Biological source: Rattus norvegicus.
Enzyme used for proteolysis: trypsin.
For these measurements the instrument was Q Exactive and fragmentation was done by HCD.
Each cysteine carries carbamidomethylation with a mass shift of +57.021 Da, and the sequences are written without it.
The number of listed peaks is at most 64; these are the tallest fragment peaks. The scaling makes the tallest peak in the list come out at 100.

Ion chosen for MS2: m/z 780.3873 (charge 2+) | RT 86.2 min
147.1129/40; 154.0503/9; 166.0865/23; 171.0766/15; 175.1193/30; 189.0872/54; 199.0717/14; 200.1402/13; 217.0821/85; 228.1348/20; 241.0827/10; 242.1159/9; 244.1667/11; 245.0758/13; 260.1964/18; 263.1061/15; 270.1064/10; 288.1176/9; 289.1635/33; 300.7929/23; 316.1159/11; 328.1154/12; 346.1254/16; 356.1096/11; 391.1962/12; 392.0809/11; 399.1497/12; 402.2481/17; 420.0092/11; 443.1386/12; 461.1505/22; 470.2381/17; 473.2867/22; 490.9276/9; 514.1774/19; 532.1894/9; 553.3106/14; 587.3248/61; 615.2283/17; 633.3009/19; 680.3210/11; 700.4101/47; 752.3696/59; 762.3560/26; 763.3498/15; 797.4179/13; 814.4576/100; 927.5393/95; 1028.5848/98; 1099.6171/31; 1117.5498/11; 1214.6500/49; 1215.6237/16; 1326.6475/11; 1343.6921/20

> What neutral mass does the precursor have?
1558.760 Da, found by subtracting 1.00728 from the m/z and multiplying the difference by 2.

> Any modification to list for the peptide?
None to report.

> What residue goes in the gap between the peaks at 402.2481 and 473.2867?
The gap is 71.0386, which matches alanine (A), residue mass 71.0371.

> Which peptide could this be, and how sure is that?
SEEDATLNLNAINR (confident, 99%)

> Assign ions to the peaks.
* 175.1193 = y1
* 289.1635 = y2
* 402.2481 = y3
* 473.2867 = y4
* 587.3248 = y5
* 700.4101 = y6
* 814.4576 = y7
* 927.5393 = y8
* 1028.5848 = y9
* 1099.6171 = y10
* 1214.6500 = y11
* 1343.6921 = y12
* 217.0821 = b2
* 346.1254 = b3
* 461.1505 = b4
* 532.1894 = b5
* 199.0717 = b2-H2O
* 328.1154 = b3-H2O
* 443.1386 = b4-H2O
* 514.1774 = b5-H2O
* 615.2283 = b6-H2O
* 189.0872 = a2
* 200.1402 = int(LN-CO)
* 228.1348 = int(LN)
* 245.0758 = int(ED)
* 270.1064 = int(DAT-H2O)
* 288.1176 = int(DAT)
* 316.1159 = int(EDA)